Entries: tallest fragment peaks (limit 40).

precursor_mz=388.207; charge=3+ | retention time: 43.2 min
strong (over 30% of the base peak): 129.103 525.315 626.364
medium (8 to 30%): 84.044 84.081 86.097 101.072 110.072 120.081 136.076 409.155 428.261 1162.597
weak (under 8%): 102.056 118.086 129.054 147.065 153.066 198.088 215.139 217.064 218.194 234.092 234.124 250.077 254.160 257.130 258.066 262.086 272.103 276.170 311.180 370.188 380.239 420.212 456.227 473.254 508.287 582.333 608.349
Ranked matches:
1. M[Oxidation]NFKTPRGPV (99%)
Calculated mass: 1161.5965 Da | Bond coverage: 8 of 9 | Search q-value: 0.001 | Taxon: Homo sapiens | Observed mass: 1161.599 Da
Interpreted peaks:
| m/z | ion |
|---|---|
| 84.081 | immonium K-17 |
| 118.086 | y1 |
| 120.081 | immonium F |
| 198.088 | b2-64 |
| 215.139 | y2 |
| 234.092 | a2 |
| 254.160 | int PR |
| 262.086 | b2 |
| 276.170 | int FK |
| 311.180 | int PRG |
| 409.155 | b3 |
| 428.261 | y4 |
| 473.254 | b4-64 |
| 508.287 | y9^2+ |
| 525.315 | y5 |
| 608.349 | y6-18 |
| 626.364 | y6 |
| 1162.597 | precursor |

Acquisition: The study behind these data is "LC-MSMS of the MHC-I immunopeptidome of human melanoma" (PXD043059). Taxonomy: Homo sapiens. Experimental condition: extract: MHC class I immunoprecipitated peptides. Protease: none. The mass spectrometer used for acquisition was orbitrap.